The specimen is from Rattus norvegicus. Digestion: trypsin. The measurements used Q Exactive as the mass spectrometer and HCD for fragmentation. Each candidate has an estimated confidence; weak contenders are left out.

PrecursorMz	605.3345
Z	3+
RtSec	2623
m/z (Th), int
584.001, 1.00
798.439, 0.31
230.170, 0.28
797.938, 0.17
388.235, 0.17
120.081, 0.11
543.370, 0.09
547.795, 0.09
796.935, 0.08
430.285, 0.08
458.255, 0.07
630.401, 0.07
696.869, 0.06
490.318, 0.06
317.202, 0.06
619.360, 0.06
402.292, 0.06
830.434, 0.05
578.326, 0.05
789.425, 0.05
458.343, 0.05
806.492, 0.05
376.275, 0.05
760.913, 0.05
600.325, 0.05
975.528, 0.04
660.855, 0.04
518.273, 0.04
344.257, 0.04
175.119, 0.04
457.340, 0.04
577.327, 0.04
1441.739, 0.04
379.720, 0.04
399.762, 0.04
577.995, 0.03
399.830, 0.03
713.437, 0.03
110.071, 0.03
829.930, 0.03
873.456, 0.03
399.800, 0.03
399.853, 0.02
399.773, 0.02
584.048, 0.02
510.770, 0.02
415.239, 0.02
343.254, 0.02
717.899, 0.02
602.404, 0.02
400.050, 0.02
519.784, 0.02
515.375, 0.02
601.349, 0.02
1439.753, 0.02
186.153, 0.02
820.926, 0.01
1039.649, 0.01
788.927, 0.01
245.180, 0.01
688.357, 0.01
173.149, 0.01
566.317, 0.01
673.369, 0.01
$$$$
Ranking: {"[+229.1629]-SIISM[+15.9949]FDRENK[+229.1629]": "99%"}
PTMs: a TMT 6/10/11-plex tag on the N-terminus, oxidation on M5 and a TMT 6/10/11-plex tag on K11; Theoretical neutral mass: 1812.9810 Da; Precursor mass error: +0.4 ppm; Intensity explained: 55%; Cleavages seen: 8 of 10; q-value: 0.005; Precursor neutral mass: 1812.982 Da; Order taken from the database: M5-D7
Identified fragments:
376.275	y1
490.318	y2
619.360	y3
388.235	y4²⁺
317.202	b1
430.285	b2
543.370	b3
630.401	b4
601.349	y3-H2O
379.720	y4-NH3²⁺
873.456	y5-NH3
510.770	y6-NH3²⁺
713.437	b5-CH4SO
975.528	b7-CH4SO
402.292	a2
515.375	a3
602.404	a4
584.001	precursor-CH4SO³⁺
120.081	Imm-F
230.170	cleaved tag